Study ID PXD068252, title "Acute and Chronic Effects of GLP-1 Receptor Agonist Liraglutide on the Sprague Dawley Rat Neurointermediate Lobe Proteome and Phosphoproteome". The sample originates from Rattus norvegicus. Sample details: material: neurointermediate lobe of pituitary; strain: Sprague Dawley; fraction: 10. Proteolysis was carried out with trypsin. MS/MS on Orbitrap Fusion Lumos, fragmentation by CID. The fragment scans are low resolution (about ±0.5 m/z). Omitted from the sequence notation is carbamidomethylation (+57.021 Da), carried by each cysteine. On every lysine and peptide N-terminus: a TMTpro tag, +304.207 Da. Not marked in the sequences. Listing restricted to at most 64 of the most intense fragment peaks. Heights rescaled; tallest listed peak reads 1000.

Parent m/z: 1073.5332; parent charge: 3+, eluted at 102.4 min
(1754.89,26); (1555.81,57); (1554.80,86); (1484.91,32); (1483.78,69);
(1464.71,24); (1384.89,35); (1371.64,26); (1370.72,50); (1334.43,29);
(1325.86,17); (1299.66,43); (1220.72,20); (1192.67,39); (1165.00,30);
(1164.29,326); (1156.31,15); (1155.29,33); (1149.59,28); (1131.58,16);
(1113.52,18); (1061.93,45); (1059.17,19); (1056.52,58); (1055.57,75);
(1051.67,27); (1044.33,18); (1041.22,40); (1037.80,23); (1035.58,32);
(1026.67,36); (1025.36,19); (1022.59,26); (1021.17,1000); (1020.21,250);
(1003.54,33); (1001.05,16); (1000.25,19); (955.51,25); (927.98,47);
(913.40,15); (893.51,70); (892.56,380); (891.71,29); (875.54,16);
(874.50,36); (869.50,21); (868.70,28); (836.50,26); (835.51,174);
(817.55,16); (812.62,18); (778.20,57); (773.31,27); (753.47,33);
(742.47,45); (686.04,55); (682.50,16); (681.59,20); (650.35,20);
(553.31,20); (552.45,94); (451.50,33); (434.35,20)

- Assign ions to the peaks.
  451.50 y1 +K | 552.45 y2 +T | 835.51 y5 +PGE | 892.56 y6 +G | 1149.59 y8 +QE | 1220.72 y9 +A | 1464.71 y11 +DE | 868.70 y14²⁺ +ASL | 753.47 b4 | 955.51 b6 +SD | 1299.66 b9 +TNE | 1370.72 b10 +A | 1483.78 b11 +L | 1554.80 b12 +A | 1754.89 b14 +SL | 1035.58 b17²⁺ +DEA | 1164.29 b19²⁺ +QE | 1192.67 b20²⁺ +G | 874.50 y6-H2O | 1003.54 y7-H2O | 1026.67 b17-H2O²⁺ | 1155.29 b19-H2O²⁺ | 553.31 y2 13C | 836.50 y5 13C | 875.54 y6-H2O 13C | 893.51 y6 13C | 1371.64 b10 13C | 1484.91 b11 13C | 1555.81 b12 13C

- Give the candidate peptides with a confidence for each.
  ETFASDTNEALASLDEAQEGPGETK [very strong]

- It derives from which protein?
  Phosphorylated adapter RNA export protein (Phax, Q63068), residues 343 to 367.